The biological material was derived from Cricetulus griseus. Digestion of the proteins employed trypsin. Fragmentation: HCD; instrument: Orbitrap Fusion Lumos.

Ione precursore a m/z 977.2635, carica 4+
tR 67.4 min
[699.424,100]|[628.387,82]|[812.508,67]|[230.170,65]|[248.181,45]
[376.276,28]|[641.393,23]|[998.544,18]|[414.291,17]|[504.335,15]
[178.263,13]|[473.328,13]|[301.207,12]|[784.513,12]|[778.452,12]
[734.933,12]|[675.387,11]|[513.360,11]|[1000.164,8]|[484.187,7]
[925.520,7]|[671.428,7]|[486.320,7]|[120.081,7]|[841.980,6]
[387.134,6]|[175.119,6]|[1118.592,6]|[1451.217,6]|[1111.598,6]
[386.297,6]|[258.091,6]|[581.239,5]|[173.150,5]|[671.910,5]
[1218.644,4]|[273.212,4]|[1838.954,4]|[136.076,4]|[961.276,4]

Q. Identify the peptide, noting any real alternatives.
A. (tmt)-AIVDALPPPC(cam)ESAC(cam)SLPTDVDK(tmt)WFHHQK(tmt)
Confidence: 0.99

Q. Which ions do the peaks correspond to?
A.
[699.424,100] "b5"|[628.387,82] "b4"|[812.508,67] "b6"|[230.170,65] "whole tag"|[248.181,45] "n/a"
[376.276,28] "y1"|[641.393,23] "y3"|[998.544,18] "y12^2"|[414.291,17] "b2"|[504.335,15] "y2"
[178.263,13] "n/a"|[473.328,13] "n/a"|[301.207,12] "b1"|[784.513,12] "a6"|[778.452,12] "y4"
[734.933,12] "y7^2"|[675.387,11] "n/a"|[513.360,11] "b3"|[1000.164,8] "n/a"|[484.187,7] "internal PPC(cam)E"
[925.520,7] "y5"|[671.428,7] "a5"|[486.320,7] "n/a"|[120.081,7] "immonium F"|[841.980,6] "y9^2"
[387.134,6] "internal PC(cam)E"|[175.119,6] "n/a"|[1118.592,6] "n/a"|[1451.217,6] "n/a"|[1111.598,6] "y6"
[386.297,6] "a2"|[258.091,6] "internal PC(cam)"|[581.239,5] "internal PPPC(cam)E"|[173.150,5] "n/a"|[671.910,5] "n/a"
[1218.644,4] "n/a"|[273.212,4] "a1"|[1838.954,4] "n/a"|[136.076,4] "n/a"|[961.276,4] "n/a"

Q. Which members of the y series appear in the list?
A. y1, y2, y3, y4, y5, y6, y7, y9 and y12.

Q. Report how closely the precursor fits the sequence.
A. Calc. m/z 977.2626, error +0.9 ppm.

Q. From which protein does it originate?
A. inorganic diphosphatase (Ppa1, A0A9J7EWB5), residues 261 to 288.

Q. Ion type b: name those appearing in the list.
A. b1, b2, b3, b4, b5 and b6.